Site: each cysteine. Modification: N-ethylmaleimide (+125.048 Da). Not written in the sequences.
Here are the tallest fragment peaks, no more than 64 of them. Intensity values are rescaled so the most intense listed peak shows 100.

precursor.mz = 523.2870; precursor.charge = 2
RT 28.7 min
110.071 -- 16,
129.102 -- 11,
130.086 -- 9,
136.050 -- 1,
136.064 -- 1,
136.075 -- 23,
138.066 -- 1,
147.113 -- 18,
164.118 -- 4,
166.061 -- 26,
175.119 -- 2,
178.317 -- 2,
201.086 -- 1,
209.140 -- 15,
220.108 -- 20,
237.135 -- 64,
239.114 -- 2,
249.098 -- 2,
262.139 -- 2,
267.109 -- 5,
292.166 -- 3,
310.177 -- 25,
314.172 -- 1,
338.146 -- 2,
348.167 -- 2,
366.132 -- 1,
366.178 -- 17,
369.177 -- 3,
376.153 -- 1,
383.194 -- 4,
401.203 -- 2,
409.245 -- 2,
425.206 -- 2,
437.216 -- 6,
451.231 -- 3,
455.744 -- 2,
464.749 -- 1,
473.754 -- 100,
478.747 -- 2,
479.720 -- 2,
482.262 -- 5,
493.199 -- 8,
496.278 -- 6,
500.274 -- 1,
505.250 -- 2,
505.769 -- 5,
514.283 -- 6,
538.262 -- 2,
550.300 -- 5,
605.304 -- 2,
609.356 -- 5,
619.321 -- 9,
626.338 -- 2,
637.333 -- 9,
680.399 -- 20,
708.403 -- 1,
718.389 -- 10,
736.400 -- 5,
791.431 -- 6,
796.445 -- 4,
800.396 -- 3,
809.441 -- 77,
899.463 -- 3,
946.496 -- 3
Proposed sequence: VHEALSVYK
Estimated confidence: 0.99
Next best: none in contention
Modified residues: none
Formula: C48H76N12O14
Mass error: -0.9 ppm
Bond coverage: 8 of 8
Identified fragments: 110.071: H immonium, 129.102: y1-H2O+, 130.086: y1-NH3+, 136.075: Y immonium, 147.113: y1+, 201.086: internal EA, 209.140: a2+, 237.135: b2+, 239.114: internal HE-CO, 249.098: internal HE-H2O, 267.109: internal HE, 292.166: y2-H2O+, 310.177: y2+, 314.172: internal EAL, 338.146: internal HEA, 348.167: b3-H2O+, 366.178: b3+, 401.203: internal EALS, 409.245: y3+, 437.216: b4+, 451.231: internal HEAL, 464.749: y8-H2O++, 473.754: y8++, 496.278: y4+, 514.283: precursor-H2O++, 550.300: b5+, 609.356: y5+, 619.321: b6-H2O+, 637.333: b6+, 680.399: y6+, 708.403: a7+, 718.389: b7-H2O+, 736.400: b7+, 791.431: y7-H2O+, 809.441: y7+, 899.463: b8+, 946.496: y8+

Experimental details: Organisms in this study: Yarrowia lipolytica and Rhodotorula toruloides. Experimental condition: strain: IFO0880; material: cells; method: label-free data-dependent acquisition, Orbitrap Fusion Lumos. Enzymatic digestion was performed using trypsin. Precursor fragmentation: HCD.